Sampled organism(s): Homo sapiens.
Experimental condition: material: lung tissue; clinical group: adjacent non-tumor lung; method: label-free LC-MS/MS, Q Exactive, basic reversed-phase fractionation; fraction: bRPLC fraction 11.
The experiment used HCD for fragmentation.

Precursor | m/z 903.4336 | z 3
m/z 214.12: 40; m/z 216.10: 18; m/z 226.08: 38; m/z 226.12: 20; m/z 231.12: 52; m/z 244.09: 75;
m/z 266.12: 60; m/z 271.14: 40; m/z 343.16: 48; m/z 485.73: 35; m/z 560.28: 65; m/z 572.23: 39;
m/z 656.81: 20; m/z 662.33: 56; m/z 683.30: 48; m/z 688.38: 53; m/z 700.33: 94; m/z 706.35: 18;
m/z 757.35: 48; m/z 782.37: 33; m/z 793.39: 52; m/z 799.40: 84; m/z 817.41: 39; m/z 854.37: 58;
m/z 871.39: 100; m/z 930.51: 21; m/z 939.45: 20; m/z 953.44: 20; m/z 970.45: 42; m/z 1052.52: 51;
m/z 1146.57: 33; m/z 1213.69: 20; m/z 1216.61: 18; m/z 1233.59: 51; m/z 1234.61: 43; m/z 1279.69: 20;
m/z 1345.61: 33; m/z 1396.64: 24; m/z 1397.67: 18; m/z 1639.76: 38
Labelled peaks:
ion	m/z
int. NV	214.12
int. NE-28	216.10
int. NE-18	226.08
int. NE	244.09
int. HQ	266.12
b2	271.14
int. ENV	343.16
b8^2	485.73
y4	560.28
b11^2	656.81
y5	688.38
b6	757.35
y6-18	799.40
y6	817.41
b7-17	854.37
b7	871.39
y7	930.51
b8-17	953.44
b8	970.45
y9	1146.57
y10-17	1216.61
y10	1233.59
y13	1639.76
Ranking: {"(carb)-QVKDNENVVNEYSSELEKHQLY": "near certain, 99%"}
PTMs: carbamylation on the N-terminus | Molecular formula: C116H178N32O43 | Monoisotopic mass: 2707.2726 Da | Mass error: +2.4 ppm | Explained intensity: 62% | Bond coverage: 12 of 21 | Protein: Fibrinogen beta chain (FGB, P02675) | Position in protein: 161-182 | Organism: Homo sapiens | Observed mass: 2707.279 Da | Stretches of unproven order: Q1-V2, K3-E6, N10-E11, S14-E15, H19-Y22